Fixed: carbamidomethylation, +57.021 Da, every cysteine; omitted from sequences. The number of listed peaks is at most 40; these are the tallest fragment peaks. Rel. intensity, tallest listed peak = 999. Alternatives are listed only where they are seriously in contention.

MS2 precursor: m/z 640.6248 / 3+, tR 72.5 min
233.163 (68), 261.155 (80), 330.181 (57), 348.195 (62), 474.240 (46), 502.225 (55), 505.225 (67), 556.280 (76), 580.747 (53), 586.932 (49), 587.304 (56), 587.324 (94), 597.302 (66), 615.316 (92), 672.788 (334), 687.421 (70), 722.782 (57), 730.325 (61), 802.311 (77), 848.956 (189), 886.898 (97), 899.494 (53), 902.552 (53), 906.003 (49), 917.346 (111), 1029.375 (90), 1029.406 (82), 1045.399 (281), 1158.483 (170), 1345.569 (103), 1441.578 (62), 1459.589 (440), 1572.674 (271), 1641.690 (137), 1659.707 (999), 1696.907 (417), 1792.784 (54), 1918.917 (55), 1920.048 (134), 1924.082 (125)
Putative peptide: FLSLDWLQDCHDENK
Confidence: confident, 99%
Theoretical neutral mass: 1918.8520 Da
Intensity explained: 59%
Bonds covered: 10 of 14
Measured neutral mass: 1918.853 Da
Residues whose order the peaks leave open: L2-S3, C10-H11, D12-E13, N14-K15
Fragment assignments: a2 = 233.163; b3-H2O = 330.181; b3 = 348.195; y4 = 505.225; y10^2+ = 672.788; y6 = 802.311; y14^2+ = 886.898; y7 = 917.346; y8 = 1045.399; y9 = 1158.483; y11-H2O = 1441.578; y11 = 1459.589; y12 = 1572.674; b13-H2O = 1641.690; b13 = 1659.707

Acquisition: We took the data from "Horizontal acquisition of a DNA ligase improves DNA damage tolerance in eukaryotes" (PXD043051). Species of origin: Adineta vaga. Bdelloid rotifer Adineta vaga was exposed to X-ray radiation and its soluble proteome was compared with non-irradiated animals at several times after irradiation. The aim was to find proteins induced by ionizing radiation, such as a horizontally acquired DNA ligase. Conditions of this sample: material: whole animal soluble protein extract. Digested with trypsin. Data acquired on timsTOF Pro.